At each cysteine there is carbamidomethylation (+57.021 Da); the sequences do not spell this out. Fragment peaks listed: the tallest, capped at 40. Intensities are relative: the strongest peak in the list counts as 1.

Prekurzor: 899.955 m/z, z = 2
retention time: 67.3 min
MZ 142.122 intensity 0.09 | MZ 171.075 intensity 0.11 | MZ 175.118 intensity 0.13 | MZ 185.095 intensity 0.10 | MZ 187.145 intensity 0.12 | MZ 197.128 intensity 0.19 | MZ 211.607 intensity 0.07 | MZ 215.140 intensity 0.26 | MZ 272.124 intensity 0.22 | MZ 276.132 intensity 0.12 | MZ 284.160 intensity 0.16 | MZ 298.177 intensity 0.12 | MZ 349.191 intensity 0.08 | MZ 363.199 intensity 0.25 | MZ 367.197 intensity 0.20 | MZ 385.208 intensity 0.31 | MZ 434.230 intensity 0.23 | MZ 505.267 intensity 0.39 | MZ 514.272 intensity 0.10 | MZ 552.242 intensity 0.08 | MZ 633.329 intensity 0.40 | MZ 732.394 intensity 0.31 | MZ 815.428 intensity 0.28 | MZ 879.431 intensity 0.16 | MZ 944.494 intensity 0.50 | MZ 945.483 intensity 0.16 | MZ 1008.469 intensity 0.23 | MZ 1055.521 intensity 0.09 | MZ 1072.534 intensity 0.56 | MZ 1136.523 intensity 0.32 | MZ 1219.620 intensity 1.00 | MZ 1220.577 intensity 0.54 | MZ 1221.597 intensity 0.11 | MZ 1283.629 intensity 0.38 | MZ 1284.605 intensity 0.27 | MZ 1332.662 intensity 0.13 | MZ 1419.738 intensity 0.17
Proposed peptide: ITTSLFQEM[+15.9949]VQAASTR, high
Calculated mass: 1797.8931 Da; Backbone bonds with an ion: 11 of 15; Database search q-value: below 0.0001
Ions assigned: y1 at 175.118, a2 at 187.145, b2-18 at 197.128, b2 at 215.140, internal FQ at 276.132, b3-18 at 298.177, y3 at 363.199, b4-18 at 385.208, y4 at 434.230, y5 at 505.267, y6 at 633.329, y7 at 732.394, y8-64 at 815.428, y8 at 879.431, y9 at 1008.469, y10-64 at 1072.534, y10 at 1136.523, y11 at 1283.629

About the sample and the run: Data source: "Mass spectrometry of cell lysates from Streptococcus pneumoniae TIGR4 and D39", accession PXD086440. Organisms in this study: Streptococcus pneumoniae TIGR4 and Streptococcus pneumoniae D39. Experimental condition: strain: TIGR4; genotype: wild type; material: cell lysate; extract: size-exclusion fractions 4-5, >10 kDa, SDS-PAGE band. The protein sample was treated with trypsin for digestion. Instrument | Q Exactive HF.